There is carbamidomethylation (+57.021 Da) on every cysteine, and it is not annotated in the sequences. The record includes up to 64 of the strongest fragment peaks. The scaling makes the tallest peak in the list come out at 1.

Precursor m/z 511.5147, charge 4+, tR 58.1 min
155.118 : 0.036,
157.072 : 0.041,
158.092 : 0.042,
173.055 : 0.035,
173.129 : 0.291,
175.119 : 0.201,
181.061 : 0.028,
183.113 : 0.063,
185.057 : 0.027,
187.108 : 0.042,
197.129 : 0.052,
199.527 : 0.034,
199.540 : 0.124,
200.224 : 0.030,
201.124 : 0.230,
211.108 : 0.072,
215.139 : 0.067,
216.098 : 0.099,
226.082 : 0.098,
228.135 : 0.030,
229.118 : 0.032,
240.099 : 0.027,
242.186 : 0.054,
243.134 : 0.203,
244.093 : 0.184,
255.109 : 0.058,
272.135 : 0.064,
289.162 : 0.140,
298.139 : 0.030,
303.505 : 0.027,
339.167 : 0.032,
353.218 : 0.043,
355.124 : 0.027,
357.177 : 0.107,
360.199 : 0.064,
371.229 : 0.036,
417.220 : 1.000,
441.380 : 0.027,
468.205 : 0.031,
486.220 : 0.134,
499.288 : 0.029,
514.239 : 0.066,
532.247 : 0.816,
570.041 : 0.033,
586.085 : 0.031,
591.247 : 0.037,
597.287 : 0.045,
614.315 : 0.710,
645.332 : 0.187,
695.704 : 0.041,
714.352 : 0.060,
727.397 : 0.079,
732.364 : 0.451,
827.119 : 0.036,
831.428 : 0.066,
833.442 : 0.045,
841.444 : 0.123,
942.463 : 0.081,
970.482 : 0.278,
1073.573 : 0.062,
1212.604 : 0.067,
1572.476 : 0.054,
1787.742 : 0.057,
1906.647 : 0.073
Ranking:
1) KLEQDINELEVSLDGANR (0.99)
Modifications: none
Chemical formula: C85H143N25O33
Mass error: +0.8 ppm
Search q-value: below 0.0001
Measured neutral mass: 2042.030 Da
Stretches of unproven order: K1-L2, L9-E10
Peak annotations:
155.118 : 0.036 "?",
157.072 : 0.041 "?",
158.092 : 0.042 "y1-NH3",
173.055 : 0.035 "internal-DG",
173.129 : 0.291 "internal-SL-CO",
175.119 : 0.201 "y1",
181.061 : 0.028 "?",
183.113 : 0.063 "internal-SL-H2O",
185.057 : 0.027 "?",
187.108 : 0.042 "internal-VS",
197.129 : 0.052 "?",
199.527 : 0.034 "?",
199.540 : 0.124 "?",
200.224 : 0.030 "?",
201.124 : 0.230 "internal-SL",
211.108 : 0.072 "?",
215.139 : 0.067 "internal-LE-CO",
216.098 : 0.099 "internal-QD-CO",
226.082 : 0.098 "?",
228.135 : 0.030 "internal-IN",
229.118 : 0.032 "internal-DI",
240.099 : 0.027 "?",
242.186 : 0.054 "b2",
243.134 : 0.203 "internal-LE",
244.093 : 0.184 "internal-QD",
255.109 : 0.058 "?",
272.135 : 0.064 "y2-NH3",
289.162 : 0.140 "y2",
298.139 : 0.030 "?",
303.505 : 0.027 "?",
339.167 : 0.032 "?",
353.218 : 0.043 "b3-H2O",
355.124 : 0.027 "?",
357.177 : 0.107 "internal-QDI",
360.199 : 0.064 "y3",
371.229 : 0.036 "b3",
417.220 : 1.000 "y4",
441.380 : 0.027 "?",
468.205 : 0.031 "?",
486.220 : 0.134 "internal-LEQD",
499.288 : 0.029 "b4",
514.239 : 0.066 "y5-H2O",
532.247 : 0.816 "y5",
570.041 : 0.033 "?",
586.085 : 0.031 "?",
591.247 : 0.037 "?",
597.287 : 0.045 "b5-NH3",
614.315 : 0.710 "b5",
645.332 : 0.187 "y6",
695.704 : 0.041 "?",
714.352 : 0.060 "y7-H2O",
727.397 : 0.079 "b6",
732.364 : 0.451 "y7",
827.119 : 0.036 "?",
831.428 : 0.066 "y8",
833.442 : 0.045 "?",
841.444 : 0.123 "b7",
942.463 : 0.081 "y9-H2O",
970.482 : 0.278 "b8",
1073.573 : 0.062 "?",
1212.604 : 0.067 "b10",
1572.476 : 0.054 "?",
1787.742 : 0.057 "?",
1906.647 : 0.073 "?"

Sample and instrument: Species sampled: Schistosoma mansoni. Sample conditions: material: esophageal fragment; time: adult, 45 days after mouse infection. The peptides come from proteins digested with trypsin.